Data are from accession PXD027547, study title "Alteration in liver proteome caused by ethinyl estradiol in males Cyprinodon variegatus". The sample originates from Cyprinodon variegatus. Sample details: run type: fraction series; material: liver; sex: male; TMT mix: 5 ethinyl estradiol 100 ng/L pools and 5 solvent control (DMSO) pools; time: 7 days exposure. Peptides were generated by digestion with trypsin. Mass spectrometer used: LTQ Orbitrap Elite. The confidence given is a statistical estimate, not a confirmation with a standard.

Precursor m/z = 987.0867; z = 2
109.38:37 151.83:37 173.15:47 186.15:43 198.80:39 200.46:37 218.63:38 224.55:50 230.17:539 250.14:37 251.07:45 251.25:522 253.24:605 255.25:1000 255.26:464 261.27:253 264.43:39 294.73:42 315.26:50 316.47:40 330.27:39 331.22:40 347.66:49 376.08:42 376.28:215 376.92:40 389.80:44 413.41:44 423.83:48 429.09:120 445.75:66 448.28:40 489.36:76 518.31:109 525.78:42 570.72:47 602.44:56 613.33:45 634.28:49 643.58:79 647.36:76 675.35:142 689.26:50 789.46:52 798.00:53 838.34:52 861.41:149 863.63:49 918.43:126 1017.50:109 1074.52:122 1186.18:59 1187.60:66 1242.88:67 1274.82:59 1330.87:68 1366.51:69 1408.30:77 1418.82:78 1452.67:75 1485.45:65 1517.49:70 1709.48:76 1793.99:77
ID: (tmt)-TNTEADGVGIIALLK(tmt)
Est. probability: 99%
Chemical formula: C82[13C]8H155N19[15N]2O27
Calculated mass: 1972.1610 Da
Backbone bonds with an ion: 10 of 14
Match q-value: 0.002
Protein: ADP-sugar pyrophosphatase (A0A3Q2C9U0)
Location: 54-68
Species: Cyprinodon variegatus
Precursor neutral mass: 1972.159 Da
Fragment annotation:
376.28	y1+ +K(tmt)
489.36	y2+ +L
602.44	y3+ +L
331.22	b1+ +(tmt)-T
675.35	b4+ +NTE
861.41	b6+ +AD
918.43	b7+ +G
1017.50	b8+ +V
1074.52	b9+ +G
1187.60	b10+ +I
518.31	a3+
647.36	a4+
230.17	whole tag